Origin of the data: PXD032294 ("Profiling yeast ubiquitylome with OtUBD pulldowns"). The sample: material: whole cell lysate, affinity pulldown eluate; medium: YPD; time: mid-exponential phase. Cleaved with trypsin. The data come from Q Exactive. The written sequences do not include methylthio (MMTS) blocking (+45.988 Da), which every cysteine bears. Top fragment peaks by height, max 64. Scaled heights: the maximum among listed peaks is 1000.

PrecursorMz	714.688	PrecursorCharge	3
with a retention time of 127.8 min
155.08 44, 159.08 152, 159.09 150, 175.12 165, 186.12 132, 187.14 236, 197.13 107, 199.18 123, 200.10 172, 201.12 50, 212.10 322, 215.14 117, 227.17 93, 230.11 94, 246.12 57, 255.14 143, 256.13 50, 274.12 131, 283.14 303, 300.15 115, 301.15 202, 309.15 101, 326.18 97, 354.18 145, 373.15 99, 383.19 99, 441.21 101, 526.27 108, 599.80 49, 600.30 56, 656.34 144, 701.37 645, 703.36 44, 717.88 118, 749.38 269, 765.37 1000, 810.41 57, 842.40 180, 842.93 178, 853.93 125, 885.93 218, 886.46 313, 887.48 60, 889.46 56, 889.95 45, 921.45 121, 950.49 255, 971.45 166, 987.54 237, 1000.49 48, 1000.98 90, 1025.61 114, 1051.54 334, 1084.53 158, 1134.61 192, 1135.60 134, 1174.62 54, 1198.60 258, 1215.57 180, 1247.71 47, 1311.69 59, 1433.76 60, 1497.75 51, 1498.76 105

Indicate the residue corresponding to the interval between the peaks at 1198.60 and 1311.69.
The difference is 113.09, which corresponds to leucine or isoleucine (L/I), residue mass 113.08.

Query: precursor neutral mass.
Using (m/z − 1.00728) × 3, the mass is 2141.042 Da.

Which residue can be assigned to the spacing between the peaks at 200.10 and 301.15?
The difference is 101.05, which corresponds to threonine (T), residue mass 101.05.

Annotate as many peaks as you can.
175.12 is y1, 765.37 is y6, 383.19 is y6 2+, 950.49 is y8, 1051.54 is y9, 526.27 is y9 2+, 1198.60 is y10, 599.80 is y10 2+, 1311.69 is y11, 656.34 is y11 2+, 1497.75 is y13, 749.38 is y13 2+, 885.93 is y15 2+, 921.45 is y16 2+, 1000.49 is y18 2+, 200.10 is b3, 301.15 is b4, 701.37 is y6-CH4SO, 987.54 is y9-CH4SO, 1433.76 is y13-CH4SO, 853.93 is y15-CH4SO 2+, 283.14 is b4-H2O, 354.18 is b5-H2O, 441.21 is b6-H2O, 159.08 is GT internal, 186.12 is GK internal, 212.10 is AGT-H2O internal, 230.11 is AGT internal, 246.12 is SW-CO internal, 274.12 is SW internal, 300.15 is GEL internal, 373.15 is WGE internal, 159.09 is imm W, 600.30 is y10 2+ isotope, 1000.98 is y18 2+ isotope

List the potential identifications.
AAGTASWGELFTGKPAM[Oxidation]FQR
Certainty: 99%

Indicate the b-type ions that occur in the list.
b3 and b4.

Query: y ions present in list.
y1, y6, y8, y9, y10, y11, y13, y15, y16 and y18.

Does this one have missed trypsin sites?
No missed sites.

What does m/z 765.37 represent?
You are looking at y6 at m/z 765.37, which corresponds to the last 6 residues (PAMFQR), charge 1+.